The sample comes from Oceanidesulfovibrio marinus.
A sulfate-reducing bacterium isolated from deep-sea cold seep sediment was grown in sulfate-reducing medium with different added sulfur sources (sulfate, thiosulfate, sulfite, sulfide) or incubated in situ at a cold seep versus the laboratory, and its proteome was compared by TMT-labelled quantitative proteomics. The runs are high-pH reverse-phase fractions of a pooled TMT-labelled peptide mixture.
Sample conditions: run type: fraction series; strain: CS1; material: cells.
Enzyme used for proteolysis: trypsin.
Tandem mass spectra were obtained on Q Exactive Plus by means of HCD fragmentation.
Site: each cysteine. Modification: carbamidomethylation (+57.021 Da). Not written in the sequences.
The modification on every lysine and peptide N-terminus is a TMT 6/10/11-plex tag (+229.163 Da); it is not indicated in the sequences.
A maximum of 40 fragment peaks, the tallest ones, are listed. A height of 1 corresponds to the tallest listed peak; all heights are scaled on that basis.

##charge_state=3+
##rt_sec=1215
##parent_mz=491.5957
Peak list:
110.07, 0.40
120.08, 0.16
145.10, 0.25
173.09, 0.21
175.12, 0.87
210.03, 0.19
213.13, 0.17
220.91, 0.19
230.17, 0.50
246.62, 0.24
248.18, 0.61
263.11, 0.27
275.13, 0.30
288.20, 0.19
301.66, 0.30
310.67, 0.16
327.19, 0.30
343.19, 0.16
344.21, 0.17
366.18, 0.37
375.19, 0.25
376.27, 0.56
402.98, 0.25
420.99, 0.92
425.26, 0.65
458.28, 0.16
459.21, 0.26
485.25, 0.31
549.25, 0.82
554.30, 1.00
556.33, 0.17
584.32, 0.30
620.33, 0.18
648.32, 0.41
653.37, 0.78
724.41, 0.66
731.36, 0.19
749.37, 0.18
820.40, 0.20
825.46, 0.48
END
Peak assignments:
- immonium H, 110.07
- TA-CO internal, 145.10
- TA internal, 173.09
- y1, 175.12
- y3++, 213.13
- tag ion, 230.17
- y2, 288.20
- y5++, 327.19
- y3, 425.26
- b3-CH4SO, 485.25
- b3, 549.25
- y4, 554.30
- b4-CH4SO, 584.32
- a4, 620.33
- b4, 648.32
- y5, 653.37
- y6, 724.41
- b5-H2O, 731.36
- b5, 749.37
- b6, 820.40
- y7, 825.46
Match: M(+15.99)DGVTAVEHIR (confidence 99%)
Calculated monoisotopic mass: 1471.7656 Da; Explained intensity: 61%; Bond coverage: 8 of 10; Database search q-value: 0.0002; Organism: Oceanidesulfovibrio marinus; Precursor neutral mass: 1471.765 Da